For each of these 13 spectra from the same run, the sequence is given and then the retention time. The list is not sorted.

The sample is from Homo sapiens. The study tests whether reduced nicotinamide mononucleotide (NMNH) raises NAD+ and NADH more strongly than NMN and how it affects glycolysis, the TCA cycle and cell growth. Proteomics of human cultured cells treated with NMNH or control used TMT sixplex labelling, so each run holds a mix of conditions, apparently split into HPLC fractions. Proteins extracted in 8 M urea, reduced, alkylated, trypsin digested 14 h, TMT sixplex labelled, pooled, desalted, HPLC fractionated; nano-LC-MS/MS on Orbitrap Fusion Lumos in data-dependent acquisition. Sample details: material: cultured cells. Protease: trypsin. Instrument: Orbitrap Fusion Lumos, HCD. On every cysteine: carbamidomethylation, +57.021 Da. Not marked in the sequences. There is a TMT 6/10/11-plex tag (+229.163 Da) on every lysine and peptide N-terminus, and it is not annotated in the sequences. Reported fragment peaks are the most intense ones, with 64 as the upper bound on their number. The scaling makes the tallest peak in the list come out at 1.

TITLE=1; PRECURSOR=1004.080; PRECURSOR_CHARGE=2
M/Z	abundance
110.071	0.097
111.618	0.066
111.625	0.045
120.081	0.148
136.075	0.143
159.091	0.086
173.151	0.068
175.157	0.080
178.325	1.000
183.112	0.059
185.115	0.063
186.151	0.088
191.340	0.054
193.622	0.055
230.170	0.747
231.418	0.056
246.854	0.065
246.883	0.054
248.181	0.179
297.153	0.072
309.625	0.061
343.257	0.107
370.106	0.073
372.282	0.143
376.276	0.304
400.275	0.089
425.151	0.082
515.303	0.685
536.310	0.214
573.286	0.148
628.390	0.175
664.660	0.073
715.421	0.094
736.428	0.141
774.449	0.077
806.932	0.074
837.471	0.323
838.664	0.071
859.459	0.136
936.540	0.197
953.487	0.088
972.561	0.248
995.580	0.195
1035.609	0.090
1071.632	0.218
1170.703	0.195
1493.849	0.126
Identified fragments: y1 at 376.276, y2 at 536.310, y4 at 736.428, y5 at 837.471, y6 at 936.540, y7 at 1035.609, b2 at 400.275, b3 at 515.303, b4 at 628.390, b5 at 715.421, b8 at 972.561, b9 at 1071.632, b10 at 1170.703, a2 at 372.282, p-NH3^2 at 995.580, tag ion at 230.170
Candidate: GLDLSSGLVVTSLCK, confident, 99%
Recorded at 85.3 min

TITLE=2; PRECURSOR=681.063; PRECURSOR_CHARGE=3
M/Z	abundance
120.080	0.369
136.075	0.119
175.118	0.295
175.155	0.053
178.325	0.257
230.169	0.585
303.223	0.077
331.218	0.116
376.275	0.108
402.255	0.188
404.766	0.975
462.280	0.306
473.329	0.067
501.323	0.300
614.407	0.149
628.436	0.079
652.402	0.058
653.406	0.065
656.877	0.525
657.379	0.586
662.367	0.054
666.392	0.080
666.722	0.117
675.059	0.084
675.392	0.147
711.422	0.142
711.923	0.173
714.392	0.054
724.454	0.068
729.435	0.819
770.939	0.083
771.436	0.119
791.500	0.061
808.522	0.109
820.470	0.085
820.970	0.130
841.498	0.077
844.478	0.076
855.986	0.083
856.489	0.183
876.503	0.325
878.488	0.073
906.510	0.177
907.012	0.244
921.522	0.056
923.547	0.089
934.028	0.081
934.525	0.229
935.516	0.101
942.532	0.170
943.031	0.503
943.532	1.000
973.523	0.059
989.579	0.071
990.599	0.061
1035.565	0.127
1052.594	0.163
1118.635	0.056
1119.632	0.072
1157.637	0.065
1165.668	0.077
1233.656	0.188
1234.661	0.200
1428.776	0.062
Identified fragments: y1 at 175.118, y4 at 808.522, y4^2 at 404.766, y5 at 923.547, y5^2 at 462.280, y6 at 1052.594, y7 at 1165.668, y8^2 at 656.877, y9^2 at 714.392, y10^2 at 770.939, y11^2 at 820.470, y12^2 at 855.986, b1 at 331.218, b2 at 402.255, b3 at 501.323, b4 at 614.407, b5 at 729.435, b6 at 876.503, b7 at 989.579, b8 at 1118.635, b9 at 1233.656, b12^2 at 934.028, y3-NH3 at 628.436, y4-NH3 at 791.500, y6-NH3 at 1035.565, b5-H2O at 711.422, a1 at 303.223, a3 at 473.329, p-H2O^3 at 675.059, p-NH3^3 at 675.392, immonium F at 120.080, immonium Y at 136.075, tag ion at 230.169, y8^2 13C at 657.379, y10^2 13C at 771.436, y11^2 13C at 820.970, b8 13C at 1119.632, b9 13C at 1234.661
Candidate: TAVLDFIEDYLKR, confident, 99%
Recorded at 100.0 min

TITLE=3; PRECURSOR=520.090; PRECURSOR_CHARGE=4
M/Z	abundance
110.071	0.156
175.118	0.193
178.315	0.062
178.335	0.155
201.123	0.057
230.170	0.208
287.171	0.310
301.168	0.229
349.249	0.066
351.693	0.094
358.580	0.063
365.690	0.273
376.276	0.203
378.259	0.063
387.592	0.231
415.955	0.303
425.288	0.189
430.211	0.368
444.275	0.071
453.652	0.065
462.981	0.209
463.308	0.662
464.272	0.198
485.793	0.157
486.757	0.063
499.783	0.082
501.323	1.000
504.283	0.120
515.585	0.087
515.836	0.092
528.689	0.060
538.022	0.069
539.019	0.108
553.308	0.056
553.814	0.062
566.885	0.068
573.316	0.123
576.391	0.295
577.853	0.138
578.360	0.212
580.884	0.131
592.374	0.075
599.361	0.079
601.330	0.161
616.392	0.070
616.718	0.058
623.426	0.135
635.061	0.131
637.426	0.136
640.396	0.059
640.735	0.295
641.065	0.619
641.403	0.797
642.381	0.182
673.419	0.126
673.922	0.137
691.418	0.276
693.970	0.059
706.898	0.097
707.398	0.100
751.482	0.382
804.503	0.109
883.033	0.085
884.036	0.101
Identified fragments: y1 at 376.276, y2 at 463.308, y3 at 576.391, y4 at 691.418, y5 at 804.503, b3^3 at 358.580, b4^2 at 580.884, b4^3 at 387.592, b5^2 at 637.426, b5^3 at 425.288, b6^2 at 693.970, b6^3 at 462.981, b7^2 at 751.482, b7^3 at 501.323, b8^3 at 539.019, p-H2O^4 at 515.585, p-NH3^4 at 515.836, tag ion at 230.170
Candidate: KKESILDLSK, confident, 99%
Recorded at 47.8 min

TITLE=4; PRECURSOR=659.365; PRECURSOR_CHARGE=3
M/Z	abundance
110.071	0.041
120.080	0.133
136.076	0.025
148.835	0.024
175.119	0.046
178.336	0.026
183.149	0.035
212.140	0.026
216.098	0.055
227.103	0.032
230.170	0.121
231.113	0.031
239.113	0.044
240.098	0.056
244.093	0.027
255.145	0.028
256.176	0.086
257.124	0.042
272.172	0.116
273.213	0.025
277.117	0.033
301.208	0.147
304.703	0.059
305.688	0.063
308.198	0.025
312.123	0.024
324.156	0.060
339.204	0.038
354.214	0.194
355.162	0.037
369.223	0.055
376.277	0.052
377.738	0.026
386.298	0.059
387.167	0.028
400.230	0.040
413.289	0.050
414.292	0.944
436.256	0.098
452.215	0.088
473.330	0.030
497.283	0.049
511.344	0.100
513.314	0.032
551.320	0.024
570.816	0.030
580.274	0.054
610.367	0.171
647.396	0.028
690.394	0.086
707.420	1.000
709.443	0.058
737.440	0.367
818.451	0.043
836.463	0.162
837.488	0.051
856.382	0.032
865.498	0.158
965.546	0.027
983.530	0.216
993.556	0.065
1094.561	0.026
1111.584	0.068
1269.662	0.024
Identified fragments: y1 at 175.119, y2 at 272.172, y3 at 400.230, y4 at 513.314, y5 at 610.367, y5^2 at 305.688, y6 at 707.420, y6^2 at 354.214, y7 at 836.463, y8 at 983.530, y9 at 1111.584, b1 at 301.208, b2 at 414.292, b3 at 511.344, b5 at 737.440, b6 at 865.498, b7 at 993.556, b9 at 1269.662, y2-NH3 at 255.145, y6-NH3 at 690.394, y7-H2O at 818.451, y9-NH3 at 1094.561, a1 at 273.213, a2 at 386.298, a5 at 709.443, PE internal at 227.103, QQ internal at 257.124, FE internal at 277.117, LPP internal at 308.198, PPE internal at 324.156, PLQ internal at 339.204, PEQ internal at 355.162, PPLQ internal at 436.256, PPEQ internal at 452.215, PPEQQ internal at 580.274, immonium F at 120.080, tag ion at 230.170
Candidate: ALPPEQQFEPPLQPR, confident, 99%
Recorded at 63.8 min

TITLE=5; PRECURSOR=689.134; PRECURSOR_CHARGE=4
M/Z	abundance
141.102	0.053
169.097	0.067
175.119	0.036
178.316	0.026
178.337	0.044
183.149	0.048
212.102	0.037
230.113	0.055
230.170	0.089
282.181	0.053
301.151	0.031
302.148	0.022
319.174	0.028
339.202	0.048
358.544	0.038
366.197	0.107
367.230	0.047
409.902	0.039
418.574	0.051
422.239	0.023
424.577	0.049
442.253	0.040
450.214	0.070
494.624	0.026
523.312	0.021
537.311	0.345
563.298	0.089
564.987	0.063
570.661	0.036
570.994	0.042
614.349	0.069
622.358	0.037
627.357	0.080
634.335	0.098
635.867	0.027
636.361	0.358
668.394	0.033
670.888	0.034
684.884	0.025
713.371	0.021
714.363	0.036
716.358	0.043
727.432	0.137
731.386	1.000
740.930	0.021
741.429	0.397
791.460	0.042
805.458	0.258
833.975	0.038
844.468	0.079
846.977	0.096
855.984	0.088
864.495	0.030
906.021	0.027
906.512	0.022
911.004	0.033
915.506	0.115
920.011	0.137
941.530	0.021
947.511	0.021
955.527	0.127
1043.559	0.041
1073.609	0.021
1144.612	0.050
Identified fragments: y1 at 175.119, y3 at 319.174, y4 at 450.214, y5 at 563.298, y6 at 634.335, y7 at 731.386, y7^2 at 366.197, y8 at 844.468, y9 at 915.506, y10 at 1043.559, y11 at 1144.612, b1 at 367.230, b4 at 716.358, b5 at 1073.609, b5^2 at 537.311, b5^3 at 358.544, b7^2 at 636.361, b7^3 at 424.577, b8^2 at 684.884, b9^2 at 741.429, b9^3 at 494.624, b10^2 at 805.458, b11^2 at 855.984, b11^3 at 570.994, b12^2 at 920.011, b13^2 at 955.527, y3-NH3 at 302.148, y7-H2O at 713.371, y7-NH3 at 714.363, b7-H2O^2 at 627.357, b11-H2O^2 at 846.977, b12-H2O^2 at 911.004, PA-CO internal at 141.102, PA internal at 169.097, QT-H2O internal at 212.102, QT internal at 230.113, AIP internal at 282.181, TQA internal at 301.151, PIQ internal at 339.202, tag ion at 230.170
Candidate: HGYEKPTPIQTQAIPAIMSGR, confident, 99%
Recorded at 54.8 min

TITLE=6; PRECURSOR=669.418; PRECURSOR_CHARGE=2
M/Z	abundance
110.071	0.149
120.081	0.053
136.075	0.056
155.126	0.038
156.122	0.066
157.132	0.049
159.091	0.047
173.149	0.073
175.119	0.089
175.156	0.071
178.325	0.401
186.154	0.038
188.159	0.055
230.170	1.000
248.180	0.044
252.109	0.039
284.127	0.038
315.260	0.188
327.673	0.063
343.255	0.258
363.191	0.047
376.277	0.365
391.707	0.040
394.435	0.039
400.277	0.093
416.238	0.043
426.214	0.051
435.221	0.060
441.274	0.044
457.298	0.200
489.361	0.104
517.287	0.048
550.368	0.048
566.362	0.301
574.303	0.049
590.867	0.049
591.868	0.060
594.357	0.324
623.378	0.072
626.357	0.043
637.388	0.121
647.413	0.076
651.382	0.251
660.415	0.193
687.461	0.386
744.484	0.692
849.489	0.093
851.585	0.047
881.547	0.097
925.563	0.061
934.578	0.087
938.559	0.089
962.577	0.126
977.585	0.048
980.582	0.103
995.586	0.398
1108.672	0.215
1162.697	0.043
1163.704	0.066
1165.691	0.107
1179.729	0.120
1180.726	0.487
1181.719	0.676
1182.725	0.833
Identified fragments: y1 at 376.277, y2 at 489.361, y4 at 687.461, y5 at 744.484, y6 at 881.547, y6^2 at 441.274, y7 at 938.559, y8 at 995.586, b1 at 343.255, b2 at 400.277, b3 at 457.298, b4 at 594.357, b5 at 651.382, b7-H2O^2 at 416.238, a1 at 315.260, a4 at 566.362, p-H2O^2 at 660.415, GGH internal at 252.109, immonium H at 110.071, tag ion at 230.170
Candidate: IGGHGPTLK, confident, 99%
Recorded at 32.4 min

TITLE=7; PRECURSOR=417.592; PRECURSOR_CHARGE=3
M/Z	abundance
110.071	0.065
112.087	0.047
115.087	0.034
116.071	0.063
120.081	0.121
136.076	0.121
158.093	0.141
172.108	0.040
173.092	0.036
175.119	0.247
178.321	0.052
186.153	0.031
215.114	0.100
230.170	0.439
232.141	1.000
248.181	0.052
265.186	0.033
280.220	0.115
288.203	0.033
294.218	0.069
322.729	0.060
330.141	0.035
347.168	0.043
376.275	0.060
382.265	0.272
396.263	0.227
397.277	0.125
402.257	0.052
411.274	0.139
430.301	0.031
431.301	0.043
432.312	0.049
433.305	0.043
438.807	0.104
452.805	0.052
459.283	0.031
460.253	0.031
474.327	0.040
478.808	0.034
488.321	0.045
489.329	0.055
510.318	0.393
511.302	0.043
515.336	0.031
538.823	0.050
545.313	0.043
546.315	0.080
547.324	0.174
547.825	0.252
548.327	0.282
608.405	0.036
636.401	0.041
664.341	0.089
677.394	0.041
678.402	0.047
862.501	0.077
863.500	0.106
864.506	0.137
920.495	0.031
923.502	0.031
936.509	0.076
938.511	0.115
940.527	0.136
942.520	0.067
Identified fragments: y1 at 175.119, y2 at 232.141, y3 at 347.168, y4 at 460.253, y6 at 664.341, b1^2 at 294.218, b2^2 at 322.729, b3^2 at 396.263, b4^2 at 452.805, b5^2 at 510.318, y1-NH3 at 158.093, y2-NH3 at 215.114, y3-NH3 at 330.141, immonium R-NH3 at 112.087, immonium F at 120.081, tag ion at 230.170
Candidate: KGFIDGR, confident, 99%
Recorded at 31.2 min

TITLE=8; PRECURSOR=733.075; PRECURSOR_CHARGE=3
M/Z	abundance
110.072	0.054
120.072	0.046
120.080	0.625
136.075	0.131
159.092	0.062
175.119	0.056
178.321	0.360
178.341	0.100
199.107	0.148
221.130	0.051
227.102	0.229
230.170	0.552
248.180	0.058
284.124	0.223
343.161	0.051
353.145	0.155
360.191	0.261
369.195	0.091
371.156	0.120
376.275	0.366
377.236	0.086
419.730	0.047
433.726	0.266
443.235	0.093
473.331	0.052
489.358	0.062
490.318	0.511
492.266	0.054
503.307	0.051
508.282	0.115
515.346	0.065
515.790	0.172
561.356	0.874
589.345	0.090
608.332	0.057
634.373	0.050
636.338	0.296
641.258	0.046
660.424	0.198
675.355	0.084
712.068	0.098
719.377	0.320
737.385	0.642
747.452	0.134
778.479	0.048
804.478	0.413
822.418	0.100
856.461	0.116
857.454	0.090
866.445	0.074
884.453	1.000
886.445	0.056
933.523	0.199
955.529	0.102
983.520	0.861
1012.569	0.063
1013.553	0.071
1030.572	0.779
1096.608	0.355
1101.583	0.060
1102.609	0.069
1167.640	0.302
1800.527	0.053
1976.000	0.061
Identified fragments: y1 at 376.275, y2 at 490.318, y3 at 561.356, y4 at 660.424, y5 at 747.452, y6 at 804.478, y7 at 933.523, y8 at 1030.572, y8^2 at 515.790, b1 at 377.236, b2 at 508.282, b3 at 636.338, b4 at 737.385, b5 at 884.453, b6 at 983.520, b7 at 1096.608, b8 at 1167.640, y8-H2O at 1012.569, y8-NH3 at 1013.553, b4-H2O at 719.377, b5-H2O at 866.445, a5 at 856.461, a6 at 955.529, PE-CO internal at 199.107, PE internal at 227.102, PEG internal at 284.124, PEGS internal at 371.156, immonium F at 120.080, tag ion at 230.170
Candidate: FMQTFVLAPEGSVANK, confident, 99%
Recorded at 83.8 min

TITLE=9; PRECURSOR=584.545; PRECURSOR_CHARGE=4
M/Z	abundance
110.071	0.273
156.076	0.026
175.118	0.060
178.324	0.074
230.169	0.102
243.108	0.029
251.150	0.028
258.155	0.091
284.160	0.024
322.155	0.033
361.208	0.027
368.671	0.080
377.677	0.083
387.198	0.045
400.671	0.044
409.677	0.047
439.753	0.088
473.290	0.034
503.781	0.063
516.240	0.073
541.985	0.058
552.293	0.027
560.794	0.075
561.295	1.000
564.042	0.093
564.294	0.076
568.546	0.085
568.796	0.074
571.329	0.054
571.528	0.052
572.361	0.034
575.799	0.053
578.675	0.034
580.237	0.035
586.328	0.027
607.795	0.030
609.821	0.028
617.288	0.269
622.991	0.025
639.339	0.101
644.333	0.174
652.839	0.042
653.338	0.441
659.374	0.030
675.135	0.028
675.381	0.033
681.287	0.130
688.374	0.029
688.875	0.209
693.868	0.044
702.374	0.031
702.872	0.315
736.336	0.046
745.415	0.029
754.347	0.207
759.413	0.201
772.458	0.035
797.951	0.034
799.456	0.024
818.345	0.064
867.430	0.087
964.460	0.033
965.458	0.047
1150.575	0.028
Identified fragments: y1 at 175.118, y2 at 322.155, y4 at 580.237, y5 at 681.287, y6 at 818.345, y6^2 at 409.677, y10^2 at 607.795, b1 at 361.208, b3^2 at 439.753, b4^2 at 503.781, b5^2 at 561.295, b6^2 at 609.821, b7^2 at 653.338, b8^2 at 702.872, b9^2 at 759.413, b10^3 at 552.293, y2-CH4SO at 258.155, y3-CH4SO at 387.198, y4-CH4SO at 516.240, y5-CH4SO at 617.288, y6-CH4SO at 754.347, y6-CH4SO^2 at 377.677, y6-H2O^2 at 400.671, y7-CH4SO at 867.430, y10-CH4SO^2 at 575.799, b7-H2O^2 at 644.333, b8-H2O^2 at 693.868, p-CH4SO^4 at 568.546, LH internal at 251.150, PSV internal at 284.160, immonium H at 110.071, tag ion at 230.169, p-CH4SO^4 13C at 568.796
Candidate: MCKQDPSVLHTEEM[Oxidation]R, confident, 99%
Recorded at 32.6 min

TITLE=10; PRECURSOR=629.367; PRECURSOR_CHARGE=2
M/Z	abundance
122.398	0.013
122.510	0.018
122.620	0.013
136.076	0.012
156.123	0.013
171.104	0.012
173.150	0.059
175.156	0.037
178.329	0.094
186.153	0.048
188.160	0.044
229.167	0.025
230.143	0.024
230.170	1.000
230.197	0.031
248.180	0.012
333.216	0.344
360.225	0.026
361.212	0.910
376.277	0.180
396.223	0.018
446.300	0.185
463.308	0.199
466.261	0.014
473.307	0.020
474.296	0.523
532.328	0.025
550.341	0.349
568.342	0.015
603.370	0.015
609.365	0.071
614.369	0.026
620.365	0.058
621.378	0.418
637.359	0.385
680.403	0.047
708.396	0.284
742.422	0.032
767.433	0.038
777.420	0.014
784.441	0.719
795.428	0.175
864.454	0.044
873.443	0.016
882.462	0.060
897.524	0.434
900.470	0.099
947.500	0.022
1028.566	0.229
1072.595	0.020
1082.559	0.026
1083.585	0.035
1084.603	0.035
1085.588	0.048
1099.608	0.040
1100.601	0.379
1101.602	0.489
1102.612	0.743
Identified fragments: y1 at 376.277, y2 at 463.308, y3 at 550.341, y4 at 621.378, y5 at 784.441, y6 at 897.524, b1 at 361.212, b2 at 474.296, b3 at 637.359, b4 at 708.396, b5 at 795.428, b6 at 882.462, y3-H2O at 532.328, y4-H2O at 603.370, b5-H2O at 777.420, b6-H2O at 864.454, a1 at 333.216, a2 at 446.300, a3 at 609.365, a4 at 680.403, a5 at 767.433, p-H2O^2 at 620.365, immonium Y at 136.076, tag ion at 230.170
Candidate: MIYASSK, confident, 99%
Recorded at 39.7 min

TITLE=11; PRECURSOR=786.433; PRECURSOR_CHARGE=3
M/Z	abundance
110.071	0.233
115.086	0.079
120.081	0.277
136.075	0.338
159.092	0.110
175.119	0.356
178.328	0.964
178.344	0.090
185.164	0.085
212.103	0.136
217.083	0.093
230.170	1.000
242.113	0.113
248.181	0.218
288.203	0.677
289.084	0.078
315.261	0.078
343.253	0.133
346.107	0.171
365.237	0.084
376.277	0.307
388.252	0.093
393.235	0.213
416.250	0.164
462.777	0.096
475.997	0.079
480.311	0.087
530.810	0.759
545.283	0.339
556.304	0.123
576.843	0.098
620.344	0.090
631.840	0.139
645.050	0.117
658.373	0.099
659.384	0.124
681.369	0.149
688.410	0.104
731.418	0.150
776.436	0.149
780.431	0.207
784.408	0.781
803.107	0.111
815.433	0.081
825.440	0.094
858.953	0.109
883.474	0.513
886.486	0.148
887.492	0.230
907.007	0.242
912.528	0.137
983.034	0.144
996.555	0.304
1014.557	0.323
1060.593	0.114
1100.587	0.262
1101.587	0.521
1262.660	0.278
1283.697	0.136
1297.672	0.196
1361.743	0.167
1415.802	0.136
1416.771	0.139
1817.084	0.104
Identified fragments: y1 at 175.119, y4 at 545.283, y7 at 1060.593, y7^2 at 530.810, y9 at 1262.660, y9^2 at 631.840, y10 at 1361.743, y10^2 at 681.369, y15^2 at 983.034, b1 at 393.235, b2 at 556.304, b4 at 784.408, b5 at 883.474, b6 at 996.555, b9 at 1297.672, b12^2 at 907.007, a1 at 365.237, p-H2O^3 at 780.431, immonium Y at 136.075, immonium W at 159.092, tag ion at 230.170
Candidate: YYLDVLVSDASKPSWR, confident, 99%
Recorded at 83.7 min

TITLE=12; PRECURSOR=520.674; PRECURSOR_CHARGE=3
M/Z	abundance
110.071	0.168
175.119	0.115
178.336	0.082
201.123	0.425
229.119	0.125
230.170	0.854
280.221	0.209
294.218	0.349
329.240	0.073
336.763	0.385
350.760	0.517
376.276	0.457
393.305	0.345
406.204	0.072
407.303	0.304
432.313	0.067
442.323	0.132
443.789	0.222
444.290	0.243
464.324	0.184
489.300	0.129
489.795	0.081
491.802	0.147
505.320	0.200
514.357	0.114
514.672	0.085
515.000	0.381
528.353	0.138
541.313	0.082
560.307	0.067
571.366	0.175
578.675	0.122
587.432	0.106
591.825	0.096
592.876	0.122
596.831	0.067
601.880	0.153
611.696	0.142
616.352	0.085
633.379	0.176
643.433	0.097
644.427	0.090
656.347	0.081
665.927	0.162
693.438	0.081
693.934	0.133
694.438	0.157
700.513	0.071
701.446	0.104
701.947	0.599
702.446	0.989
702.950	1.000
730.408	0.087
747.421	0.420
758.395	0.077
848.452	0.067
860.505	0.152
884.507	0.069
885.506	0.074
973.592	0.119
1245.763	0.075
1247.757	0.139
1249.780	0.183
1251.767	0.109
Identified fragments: y1 at 376.276, y2 at 505.320, y3 at 633.379, y4 at 747.421, y5 at 860.505, y6 at 973.592, b1 at 587.432, b1^2 at 294.218, b2 at 700.513, b2^2 at 350.760, b3^2 at 407.303, b4^2 at 464.324, b5^2 at 528.353, b6^2 at 592.876, y3-NH3 at 616.352, p-H2O^3 at 514.672, p-NH3^3 at 515.000, tag ion at 230.170
Candidate: KLINQEK, confident, 99%
Recorded at 32.1 min

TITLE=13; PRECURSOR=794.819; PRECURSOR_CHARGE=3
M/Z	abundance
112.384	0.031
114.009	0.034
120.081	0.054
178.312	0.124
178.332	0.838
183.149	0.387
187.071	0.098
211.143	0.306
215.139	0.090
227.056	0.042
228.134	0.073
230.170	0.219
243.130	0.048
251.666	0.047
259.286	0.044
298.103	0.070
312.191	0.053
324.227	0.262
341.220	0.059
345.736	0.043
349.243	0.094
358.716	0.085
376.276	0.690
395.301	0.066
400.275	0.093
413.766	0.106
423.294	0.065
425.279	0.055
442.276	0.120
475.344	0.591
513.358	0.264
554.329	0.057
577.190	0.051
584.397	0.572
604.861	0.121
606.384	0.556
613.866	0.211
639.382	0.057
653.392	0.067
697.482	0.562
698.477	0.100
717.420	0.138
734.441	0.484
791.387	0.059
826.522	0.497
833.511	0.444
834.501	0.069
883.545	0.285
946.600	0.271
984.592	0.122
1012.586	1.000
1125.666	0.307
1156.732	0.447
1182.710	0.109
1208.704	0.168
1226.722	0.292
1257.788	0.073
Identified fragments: y1 at 376.276, y2 at 475.344, y3 at 606.384, y4 at 734.441, y5 at 833.511, y6 at 946.600, y8 at 1156.732, y9 at 1257.788, b2 at 400.275, b3 at 513.358, b4 at 584.397, b5 at 697.482, b6 at 826.522, b7 at 883.545, b8 at 1012.586, b9 at 1125.666, b10 at 1226.722, y4-NH3 at 717.420, b10-H2O at 1208.704, a8 at 984.592, PI-CO internal at 183.149, EG internal at 187.071, PI internal at 211.143, LT internal at 215.139, VQ internal at 228.134, LTP internal at 312.191, PIL internal at 324.227, LVQ internal at 341.220, PILV internal at 423.294, LTPI internal at 425.279, tag ion at 230.170
Candidate: GLLALEGELTPILVQMVK, confident, 99%
Recorded at 108.1 min